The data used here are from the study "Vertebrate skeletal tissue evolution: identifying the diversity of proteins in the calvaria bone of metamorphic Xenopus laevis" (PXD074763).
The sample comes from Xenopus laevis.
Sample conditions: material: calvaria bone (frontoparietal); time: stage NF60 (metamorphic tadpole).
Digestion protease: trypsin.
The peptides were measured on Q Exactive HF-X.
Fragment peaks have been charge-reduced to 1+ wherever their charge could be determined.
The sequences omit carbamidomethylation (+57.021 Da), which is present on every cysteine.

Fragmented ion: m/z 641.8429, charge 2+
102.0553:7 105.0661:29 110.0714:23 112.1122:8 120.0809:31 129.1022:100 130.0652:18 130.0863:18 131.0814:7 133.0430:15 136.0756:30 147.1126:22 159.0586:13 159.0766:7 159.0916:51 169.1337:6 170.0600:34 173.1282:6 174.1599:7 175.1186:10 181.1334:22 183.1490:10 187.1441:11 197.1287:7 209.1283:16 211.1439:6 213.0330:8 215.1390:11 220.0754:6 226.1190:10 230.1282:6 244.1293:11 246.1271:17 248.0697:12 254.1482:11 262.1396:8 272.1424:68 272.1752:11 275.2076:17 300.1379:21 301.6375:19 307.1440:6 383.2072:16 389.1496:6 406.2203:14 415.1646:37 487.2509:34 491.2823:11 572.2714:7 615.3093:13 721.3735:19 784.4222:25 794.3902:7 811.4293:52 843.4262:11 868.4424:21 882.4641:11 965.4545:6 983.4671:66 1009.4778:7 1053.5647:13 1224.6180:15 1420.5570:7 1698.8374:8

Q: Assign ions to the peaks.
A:
m/z 147.1126: y1
m/z 487.2509: y4
m/z 615.3093: y6
m/z 811.4293: y8
m/z 406.2203: y8 2+
m/z 882.4641: y9
m/z 215.1390: b2
m/z 129.1022: y1-H2O
m/z 130.0863: y1-NH3
m/z 244.1293: y2-NH3
m/z 197.1287: b2-H2O
m/z 383.2072: b3-H2O
m/z 187.1441: a2
m/z 226.1190: internal-GAP
m/z 254.1482: internal-PVG
m/z 102.0553: E immonium
m/z 159.0916: W immonium

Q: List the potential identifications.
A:
- ITWAPVGAPENK	99%

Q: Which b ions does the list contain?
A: b2.

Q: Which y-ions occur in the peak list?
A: y1, y4, y6, y8 and y9.

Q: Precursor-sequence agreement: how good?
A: Expected m/z 641.8431; deviation -0.4 ppm.